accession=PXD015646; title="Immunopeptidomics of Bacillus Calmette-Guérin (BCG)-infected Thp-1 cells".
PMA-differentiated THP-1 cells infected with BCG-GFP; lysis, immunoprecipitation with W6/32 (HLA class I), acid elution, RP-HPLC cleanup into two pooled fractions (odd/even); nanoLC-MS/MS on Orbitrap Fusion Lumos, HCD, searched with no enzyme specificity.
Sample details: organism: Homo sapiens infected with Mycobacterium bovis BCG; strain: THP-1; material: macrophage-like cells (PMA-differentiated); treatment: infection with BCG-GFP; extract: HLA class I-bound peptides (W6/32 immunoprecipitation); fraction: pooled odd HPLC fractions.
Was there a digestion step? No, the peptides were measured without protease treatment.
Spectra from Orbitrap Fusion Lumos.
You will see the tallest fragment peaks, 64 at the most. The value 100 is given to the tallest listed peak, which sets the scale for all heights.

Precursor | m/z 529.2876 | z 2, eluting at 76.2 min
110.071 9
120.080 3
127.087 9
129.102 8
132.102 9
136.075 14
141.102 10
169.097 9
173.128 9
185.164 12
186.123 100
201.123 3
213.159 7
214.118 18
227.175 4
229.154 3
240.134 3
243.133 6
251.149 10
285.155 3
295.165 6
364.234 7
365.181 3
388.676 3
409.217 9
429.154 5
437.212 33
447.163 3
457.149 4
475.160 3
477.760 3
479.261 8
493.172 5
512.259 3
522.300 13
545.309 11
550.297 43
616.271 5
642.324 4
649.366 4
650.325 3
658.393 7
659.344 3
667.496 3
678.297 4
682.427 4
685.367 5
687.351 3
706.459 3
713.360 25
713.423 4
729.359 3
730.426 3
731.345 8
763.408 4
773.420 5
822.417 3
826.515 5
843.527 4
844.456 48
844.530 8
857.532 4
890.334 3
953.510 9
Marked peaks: 132.102: y1; 295.165: y2; 545.309: y4; 658.393: y5; 773.420: y6; 844.456: y7; 214.118: b2; 285.155: b3; 650.325: b6; 763.408: b7; 186.123: a2; 364.234: int. LHL; 437.212: int. ADLH; 479.261: int. DLHL; 110.071: imm. H; 136.075: imm. Y
Interpretation: NVADLHLYL
Match confidence: 0.99
Formula: C49H76N12O14 | Precursor error: +0.2 ppm | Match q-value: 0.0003